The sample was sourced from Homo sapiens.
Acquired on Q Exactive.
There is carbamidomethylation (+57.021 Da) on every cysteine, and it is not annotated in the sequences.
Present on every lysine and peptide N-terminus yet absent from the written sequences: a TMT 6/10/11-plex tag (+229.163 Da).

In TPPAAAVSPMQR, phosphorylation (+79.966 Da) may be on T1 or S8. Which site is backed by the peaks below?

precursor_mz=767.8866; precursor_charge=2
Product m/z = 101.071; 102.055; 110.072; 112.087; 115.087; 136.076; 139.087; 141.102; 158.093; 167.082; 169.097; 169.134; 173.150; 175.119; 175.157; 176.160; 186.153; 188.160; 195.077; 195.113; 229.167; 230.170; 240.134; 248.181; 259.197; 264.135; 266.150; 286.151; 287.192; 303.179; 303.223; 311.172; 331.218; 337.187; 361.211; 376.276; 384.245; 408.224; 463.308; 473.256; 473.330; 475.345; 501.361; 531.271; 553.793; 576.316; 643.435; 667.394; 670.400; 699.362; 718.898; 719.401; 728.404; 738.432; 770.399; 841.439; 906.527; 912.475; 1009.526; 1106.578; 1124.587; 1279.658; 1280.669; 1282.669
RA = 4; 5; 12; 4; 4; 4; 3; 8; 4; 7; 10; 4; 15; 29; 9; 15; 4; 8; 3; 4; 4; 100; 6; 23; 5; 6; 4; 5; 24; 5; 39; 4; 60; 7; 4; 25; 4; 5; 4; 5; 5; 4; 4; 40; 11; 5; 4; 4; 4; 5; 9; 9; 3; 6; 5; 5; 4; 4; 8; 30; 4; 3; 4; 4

Fits S8, not T1: b1 at 331.218, b5 at 667.394 and b6 at 738.432. The modification resides on S8; written in full, TPPAAAVS[Phospho]PMQR.

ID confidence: near certain, 99%
Annotation:
mz,ion
101.07,imm Q
112.09,imm R-NH3
141.10,PA-CO internal
158.09,y1-NH3
169.10,PA internal
175.12,y1
195.11,PP internal
230.17,tag ion
240.13,PAA internal
266.15,PPA internal
286.15,y2-NH3
303.18,y2
303.22,a1
311.17,PAAA internal
331.22,b1
337.19,PPAA internal
408.22,PPAAA internal
531.27,y4
553.79,y11-H3PO4++
667.39,b5
699.36,y6-H3PO4
718.90,precursor-H3PO4++
719.40,precursor-H3PO4++ M+1
738.43,b6
770.40,y7-H3PO4
841.44,y8-H3PO4
906.53,b8-H3PO4
912.48,y9-H3PO4
1009.53,y10-H3PO4
1106.58,y11-H3PO4